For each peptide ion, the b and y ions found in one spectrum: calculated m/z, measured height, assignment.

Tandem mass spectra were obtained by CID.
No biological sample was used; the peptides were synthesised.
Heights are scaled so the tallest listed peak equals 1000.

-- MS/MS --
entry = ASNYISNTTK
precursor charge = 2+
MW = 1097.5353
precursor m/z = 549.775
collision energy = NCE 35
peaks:
332.187 20 = y6++
463.251 230 = y4
514.256 180 = y9++
550.283 120 = y5
636.299 70 = b6
663.367 1000 = y6
750.342 20 = b7
826.430 390 = y7
851.389 20 = b8
940.473 200 = y8
952.437 20 = b9

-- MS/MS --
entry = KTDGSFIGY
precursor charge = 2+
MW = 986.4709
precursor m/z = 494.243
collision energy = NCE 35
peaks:
182.081 360 = y1
230.150 10 = b2
239.103 640 = y2
345.177 30 = b3
352.187 80 = y3
375.195 10 = b7++
402.198 20 = b4
403.706 130 = b8++
489.230 20 = b5
636.299 140 = b6
643.309 20 = y6
749.383 1000 = b7
758.336 30 = y7
806.404 570 = b8

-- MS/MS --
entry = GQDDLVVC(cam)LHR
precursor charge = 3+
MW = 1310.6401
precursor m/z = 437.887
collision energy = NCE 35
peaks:
175.119 10 = y1
186.087 80 = b2
293.150 20 = y4++
301.114 10 = b3
312.178 20 = y2
342.684 70 = y5++
392.218 70 = y6++
425.262 20 = y3
448.760 50 = y7++
506.274 60 = y8++
563.787 1000 = y9++
585.293 30 = y4
684.361 20 = y5

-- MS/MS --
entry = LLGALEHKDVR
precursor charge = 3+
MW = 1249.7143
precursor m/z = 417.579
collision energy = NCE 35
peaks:
227.175 80 = b2
274.187 90 = y2
389.214 10 = y3
448.751 10 = y7++
489.274 50 = b9++
512.780 1000 = y9++
569.322 130 = y10++

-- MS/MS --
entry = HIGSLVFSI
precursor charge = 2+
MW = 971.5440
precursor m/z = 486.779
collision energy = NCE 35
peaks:
219.134 450 = y2
366.202 640 = y3
377.716 190 = b7++
395.204 20 = b4
421.232 1000 = b8++
465.271 70 = y4
508.288 70 = b5
607.356 860 = b6
754.425 920 = b7
841.457 480 = b8

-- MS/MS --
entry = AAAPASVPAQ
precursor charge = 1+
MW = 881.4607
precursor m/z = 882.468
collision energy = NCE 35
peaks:
311.171 130 = b4
315.166 120 = y3
382.208 260 = b5
414.235 20 = y4
469.241 20 = b6
501.267 20 = y5
568.309 1000 = b7
669.357 350 = y7
736.399 80 = b9
740.394 90 = y8

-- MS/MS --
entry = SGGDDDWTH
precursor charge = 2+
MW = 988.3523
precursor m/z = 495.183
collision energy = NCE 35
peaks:
145.061 80 = b2
156.077 60 = y1
202.082 140 = b3
257.124 150 = y2
317.109 320 = b4
337.132 20 = y5++
394.646 190 = y6++
423.157 280 = y7++
432.136 220 = b5
443.204 420 = y3
451.667 360 = y8++
547.163 170 = b6
558.231 440 = y4
673.258 720 = y5
733.242 80 = b7
788.285 390 = y6
834.290 60 = b8
845.306 1000 = y7
902.328 130 = y8

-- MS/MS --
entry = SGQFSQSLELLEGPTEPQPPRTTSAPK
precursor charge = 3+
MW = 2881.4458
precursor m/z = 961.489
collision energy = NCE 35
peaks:
380.719 10 = y7++
402.235 10 = y4
420.188 50 = b4
477.772 160 = y9++
507.220 30 = b5
590.328 250 = y11++
604.330 20 = y6
635.278 40 = b6
654.849 40 = y12++
705.373 30 = y13++
722.310 60 = b7
753.899 160 = y14++
760.431 30 = y7
782.410 1000 = y15++
835.394 70 = b8
846.931 560 = y16++
857.484 20 = y8
903.473 390 = y17++
954.537 50 = y9
1024.537 360 = y19++
1077.521 100 = b10
1081.079 260 = y20++
1082.595 130 = y10
1124.595 670 = y21++
1179.648 100 = y11
1188.624 320 = y22++
1190.605 120 = b11
1232.140 720 = y23++
1241.116 30 = b23++
1284.632 40 = b24++
1305.674 560 = y24++
1319.648 180 = b12
1368.677 20 = b26++
1369.703 20 = y25++
1376.669 40 = b13
1563.812 20 = y15
1574.770 10 = b15
1703.812 40 = b16
1928.924 30 = b18

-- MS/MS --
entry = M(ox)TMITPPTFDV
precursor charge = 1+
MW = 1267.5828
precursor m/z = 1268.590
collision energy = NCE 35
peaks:
578.282 20 = y5
675.335 1000 = y6
776.383 110 = y7
889.467 40 = y8
1036.484 330 = b9
1151.511 70 = b10

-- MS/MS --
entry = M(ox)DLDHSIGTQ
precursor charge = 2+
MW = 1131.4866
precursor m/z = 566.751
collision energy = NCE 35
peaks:
248.124 130 = y2
263.070 100 = b2
305.146 340 = y3
358.139 30 = b6++
376.154 130 = b3
414.681 20 = b7++
418.230 80 = y4
435.719 30 = y8++
443.192 30 = b8++
491.181 60 = b4
493.233 400 = y9++
505.262 60 = y5
628.240 80 = b5
642.321 60 = y6
715.272 80 = b6
757.348 170 = y7
828.356 1000 = b7
870.432 110 = y8
885.377 260 = b8
985.458 180 = y9
986.425 850 = b9

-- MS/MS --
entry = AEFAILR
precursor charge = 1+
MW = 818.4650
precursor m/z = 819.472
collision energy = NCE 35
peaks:
288.203 20 = y2
348.155 140 = b3
401.287 30 = y3
419.193 200 = b4
472.324 30 = y4
532.277 120 = b5
619.393 1000 = y5
645.361 30 = b6

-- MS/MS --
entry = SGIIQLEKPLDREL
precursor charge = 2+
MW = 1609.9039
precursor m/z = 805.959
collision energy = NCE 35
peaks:
258.145 20 = b3
371.229 60 = b4
417.246 260 = y3
435.756 20 = y7++
499.287 90 = b5
500.277 40 = y8++
532.273 60 = y4
556.819 10 = y9++
612.372 200 = b6
620.848 110 = y10++
645.357 50 = y5
675.891 150 = b12++
677.390 60 = y11++
733.932 10 = y12++
740.412 310 = b13++
741.414 300 = b7
742.409 1000 = y6
762.443 30 = y13++
869.509 90 = b8
870.504 500 = y7
966.562 10 = b9
999.547 330 = y8
1079.646 30 = b10
1112.631 260 = y9
1194.673 220 = b11
1240.690 140 = y10